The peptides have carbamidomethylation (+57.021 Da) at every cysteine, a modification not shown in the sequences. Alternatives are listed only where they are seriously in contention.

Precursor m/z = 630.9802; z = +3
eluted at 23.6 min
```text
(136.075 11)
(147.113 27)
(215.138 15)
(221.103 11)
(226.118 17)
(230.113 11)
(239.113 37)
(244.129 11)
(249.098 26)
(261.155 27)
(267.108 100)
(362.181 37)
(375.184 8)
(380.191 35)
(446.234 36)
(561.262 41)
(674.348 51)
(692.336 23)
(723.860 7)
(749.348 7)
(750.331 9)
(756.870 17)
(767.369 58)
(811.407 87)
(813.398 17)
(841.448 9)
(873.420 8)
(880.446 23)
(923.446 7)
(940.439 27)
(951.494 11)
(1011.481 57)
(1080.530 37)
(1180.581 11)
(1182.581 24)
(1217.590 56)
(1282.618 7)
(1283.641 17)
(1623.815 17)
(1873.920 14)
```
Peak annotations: y1 +K 147.113, y2 +N 261.155, y4 +GQ 446.234, y5 +D 561.262, y6 +L 674.348, y7 +H 811.407, y8 +E 940.439, y9 +A 1011.481, y12 +TGI 1282.618, b2 +HE 267.108, b3 +I 380.191, b7 767.369, b8 +I 880.446, b9 +A 951.494, b10 +E 1080.530, b11 +H 1217.590, y2-NH3 244.129, b2-H2O 249.098, b3-H2O 362.181, b6-H2O 692.336, b7-H2O 749.348, b7-NH3 750.331, b7-H2O^2+ 375.184, a2 239.113, int IT 215.138, int TQ 230.113
Peptide matches:
* HEITQTGIAEHLDGQNK 99%
PTMs: none; Elemental formula: C79H127N25O29; Explained intensity: 82%; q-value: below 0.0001; Protein match: Uncharacterized protein (SMACR_00508, A0A8S9A3A0); Position in protein: 391-407

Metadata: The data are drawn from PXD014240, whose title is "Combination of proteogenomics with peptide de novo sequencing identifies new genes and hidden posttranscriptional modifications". Sample organism: Sordaria macrospora. Conditions of this sample: strain: R19027 (wild type); genotype: wild type; genome: PRJNA391581; material: mycelium; time: 7 days; medium: BMM liquid medium; method: trypsin digestion, pH 8. The protein sample was treated with trypsin for digestion.